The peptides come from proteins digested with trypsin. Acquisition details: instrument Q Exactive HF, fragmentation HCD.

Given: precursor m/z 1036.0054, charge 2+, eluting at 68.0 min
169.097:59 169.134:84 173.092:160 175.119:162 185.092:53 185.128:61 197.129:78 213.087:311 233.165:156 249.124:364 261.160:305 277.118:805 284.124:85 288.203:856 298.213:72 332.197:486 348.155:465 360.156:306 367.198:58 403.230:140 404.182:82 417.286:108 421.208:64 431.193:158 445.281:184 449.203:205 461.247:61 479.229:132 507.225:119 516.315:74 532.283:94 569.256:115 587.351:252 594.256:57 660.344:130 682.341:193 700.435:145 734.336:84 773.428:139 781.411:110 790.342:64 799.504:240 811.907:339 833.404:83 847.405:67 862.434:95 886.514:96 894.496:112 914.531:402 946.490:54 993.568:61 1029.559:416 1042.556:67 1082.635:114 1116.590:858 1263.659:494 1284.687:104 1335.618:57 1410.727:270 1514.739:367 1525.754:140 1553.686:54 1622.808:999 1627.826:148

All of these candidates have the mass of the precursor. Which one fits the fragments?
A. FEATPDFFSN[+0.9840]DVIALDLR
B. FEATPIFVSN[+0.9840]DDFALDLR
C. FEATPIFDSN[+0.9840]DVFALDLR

Candidate A: FEATPDFFSN[+0.9840]DVIALDLR. Ion matches (b and y): 19 for A, 12 for B and 13 for C.

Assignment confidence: high, 99%
Annotation: 173.092 internal AT, 175.119 y1, 185.092 internal PD-CO, 185.128 internal IA, 213.087 internal PD, 249.124 a2, 277.118 b2, 288.203 y2, 298.213 internal IAL, 348.155 b3, 360.156 internal PDF, 403.230 y3, 421.208 a4, 431.193 b4-H2O, 449.203 b4, 507.225 internal PDFF, 516.315 y4, 587.351 y5, 594.256 internal PDFFS, 700.435 y6, 790.342 b7-H2O, 799.504 y7, 811.907 y14++, 862.434 y15++, 914.531 y8, 1029.559 y9, 1116.590 y10, 1263.659 y11, 1410.727 y12, 1525.754 y13, 1622.808 y14